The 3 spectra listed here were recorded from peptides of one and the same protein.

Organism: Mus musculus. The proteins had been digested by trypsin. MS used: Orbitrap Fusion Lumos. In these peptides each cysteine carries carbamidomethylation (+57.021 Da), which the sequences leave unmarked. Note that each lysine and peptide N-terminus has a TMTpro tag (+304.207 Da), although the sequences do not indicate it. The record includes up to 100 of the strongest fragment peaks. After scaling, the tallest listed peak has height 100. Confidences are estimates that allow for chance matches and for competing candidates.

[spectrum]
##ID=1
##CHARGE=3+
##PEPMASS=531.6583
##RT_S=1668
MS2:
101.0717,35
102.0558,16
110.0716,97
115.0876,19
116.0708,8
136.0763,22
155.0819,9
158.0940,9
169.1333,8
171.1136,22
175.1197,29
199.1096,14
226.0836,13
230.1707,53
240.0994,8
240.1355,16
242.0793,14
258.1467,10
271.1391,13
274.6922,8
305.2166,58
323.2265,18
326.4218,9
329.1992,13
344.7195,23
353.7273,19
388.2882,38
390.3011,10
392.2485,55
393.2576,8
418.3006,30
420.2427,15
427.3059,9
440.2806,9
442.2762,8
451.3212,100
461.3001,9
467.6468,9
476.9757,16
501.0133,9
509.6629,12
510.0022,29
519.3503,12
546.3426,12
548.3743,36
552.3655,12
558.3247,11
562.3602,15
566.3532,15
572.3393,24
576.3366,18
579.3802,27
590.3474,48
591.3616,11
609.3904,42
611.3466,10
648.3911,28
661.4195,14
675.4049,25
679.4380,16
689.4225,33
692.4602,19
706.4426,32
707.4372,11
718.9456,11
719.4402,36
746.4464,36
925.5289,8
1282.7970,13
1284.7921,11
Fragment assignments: 451.3212 y1 +K, 552.3655 y2 +T, 609.3904 y3 +G, 706.4426 y4 +P, 353.7273 y4²⁺, 392.2485 b1 +S, 590.3474 b3 +PT, 689.4225 b4 +V, 344.7195 y4-H2O²⁺, 572.3393 b3-H2O, 461.3001 a2, 562.3602 a3, 661.4195 a4, 305.2166 tag ion
Call: SPTVPTPGTK (99%)

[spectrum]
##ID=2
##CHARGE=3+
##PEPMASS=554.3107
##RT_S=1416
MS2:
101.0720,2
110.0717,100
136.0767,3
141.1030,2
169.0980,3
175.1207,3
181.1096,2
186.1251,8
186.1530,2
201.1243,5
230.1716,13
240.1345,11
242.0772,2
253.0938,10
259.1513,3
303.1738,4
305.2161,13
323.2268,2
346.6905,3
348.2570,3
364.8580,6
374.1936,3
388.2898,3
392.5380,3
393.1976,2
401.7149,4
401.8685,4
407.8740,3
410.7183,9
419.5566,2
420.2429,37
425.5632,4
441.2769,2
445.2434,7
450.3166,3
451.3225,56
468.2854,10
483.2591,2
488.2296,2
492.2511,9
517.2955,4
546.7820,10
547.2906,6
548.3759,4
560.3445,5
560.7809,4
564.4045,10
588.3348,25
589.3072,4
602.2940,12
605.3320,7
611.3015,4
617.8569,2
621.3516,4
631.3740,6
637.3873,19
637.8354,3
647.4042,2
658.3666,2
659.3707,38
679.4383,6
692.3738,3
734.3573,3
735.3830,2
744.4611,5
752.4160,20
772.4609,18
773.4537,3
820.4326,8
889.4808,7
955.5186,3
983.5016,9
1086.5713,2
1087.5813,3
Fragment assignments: 451.3225 y1 +K, 637.3873 y3 +GE, 752.4160 y4 +D, 889.4808 y5 +H, 445.2434 y5²⁺, 621.3516 y9²⁺, 420.2429 b1 +D, 517.2955 b2 +P, 588.3348 b3 +A, 659.3707 b4 +A, 772.4609 b5 +L, 735.3830 y4-NH3, 560.3445 a3, 631.3740 a4, 744.4611 a5, 141.1030 internal-PA-CO, 169.0980 internal-PA, 240.1345 internal-PAA, 253.0938 internal-HD, 110.0717 imm. H, 305.2161 tag ion
Call: DPAALHDGEK (99%)
Another precursor seems to contribute: YHSQYHTVAGSDIK/4 at m/z 554.30, with 564.4045 y2, 679.4383 y3, 692.3738 b3, 820.4326 b4, 983.5016 b5

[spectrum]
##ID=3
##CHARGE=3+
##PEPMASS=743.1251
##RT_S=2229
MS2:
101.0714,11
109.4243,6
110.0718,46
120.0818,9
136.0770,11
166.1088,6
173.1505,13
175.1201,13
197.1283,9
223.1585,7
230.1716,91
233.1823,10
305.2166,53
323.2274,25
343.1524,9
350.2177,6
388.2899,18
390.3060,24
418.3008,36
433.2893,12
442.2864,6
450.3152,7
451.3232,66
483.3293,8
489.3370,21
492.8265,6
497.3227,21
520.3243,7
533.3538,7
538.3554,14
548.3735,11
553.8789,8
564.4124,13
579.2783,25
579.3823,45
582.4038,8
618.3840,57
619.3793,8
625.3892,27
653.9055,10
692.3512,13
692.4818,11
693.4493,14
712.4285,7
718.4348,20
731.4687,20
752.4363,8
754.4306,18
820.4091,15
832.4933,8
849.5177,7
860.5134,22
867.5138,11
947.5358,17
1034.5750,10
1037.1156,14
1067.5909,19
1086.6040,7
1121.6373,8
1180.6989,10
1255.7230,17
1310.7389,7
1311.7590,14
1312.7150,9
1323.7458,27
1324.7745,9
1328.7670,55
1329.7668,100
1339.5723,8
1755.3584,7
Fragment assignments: 451.3232 y1 +K, 564.4124 y2 +L, 693.4493 y3 +E, 1121.6373 y7, 433.2893 b2²⁺ +KQ, 497.3227 b3²⁺ +Q, 618.3840 b5²⁺ +LE, 653.9055 b6²⁺ +A, 718.4348 b7²⁺ +E, 832.4933 b9²⁺ +VE, 101.0714 imm. Q, 305.2166 tag ion
Call: KQQLEAEVELK (99%)

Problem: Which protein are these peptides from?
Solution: Calmodulin-regulated spectrin-associated protein 1 (Camsap1, A2AHC3).